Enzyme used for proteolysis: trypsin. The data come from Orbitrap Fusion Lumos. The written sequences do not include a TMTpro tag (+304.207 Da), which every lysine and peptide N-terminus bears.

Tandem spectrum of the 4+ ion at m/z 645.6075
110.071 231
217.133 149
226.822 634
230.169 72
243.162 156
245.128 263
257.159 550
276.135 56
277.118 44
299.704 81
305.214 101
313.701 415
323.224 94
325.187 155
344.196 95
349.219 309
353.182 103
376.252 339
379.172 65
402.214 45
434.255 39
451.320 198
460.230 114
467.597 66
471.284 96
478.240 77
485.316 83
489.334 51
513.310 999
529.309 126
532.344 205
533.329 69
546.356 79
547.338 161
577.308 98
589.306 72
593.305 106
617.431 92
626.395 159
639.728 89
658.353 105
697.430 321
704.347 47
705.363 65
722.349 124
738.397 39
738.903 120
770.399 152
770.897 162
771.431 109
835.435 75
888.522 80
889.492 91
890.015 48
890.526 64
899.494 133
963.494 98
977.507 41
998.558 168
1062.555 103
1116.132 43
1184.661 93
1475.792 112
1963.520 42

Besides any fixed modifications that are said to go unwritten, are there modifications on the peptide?
Yes; oxidation on M18.

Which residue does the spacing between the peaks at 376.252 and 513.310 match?
The residue mass of histidine (H) is 137.059, which matches the gap of 137.058.

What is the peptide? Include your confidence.
* AHLAPFVPGHSVVQIEGM(ox)LTR	99%

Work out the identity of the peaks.
imm(H): 110.07
internal PF-CO: 217.13
internal PF: 245.13
b2++: 257.16
tag ion: 305.21
b3++: 313.70
internal PFV: 344.20
b4++: 349.22
b1: 376.25
internal PGHS: 379.17
b6++: 471.28
internal PGHSV: 478.24
a2: 485.32
b2: 513.31
y5-CH4SO: 529.31
internal PGHSVV: 577.31
y5: 593.31
b3: 626.40
y6-CH4SO: 658.35
b4: 697.43
y6: 722.35
y14-CH4SO++: 738.40
y14++: 770.40
y14++ M+1: 770.90
y7-CH4SO: 771.43
y7: 835.44
y8-CH4SO: 899.49
y8: 963.49
y18++: 977.51
y9-CH4SO: 998.56
y9: 1062.56
y11-CH4SO: 1184.66
y14-CH4SO: 1475.79

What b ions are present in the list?
b1, b2, b3, b4 and b6.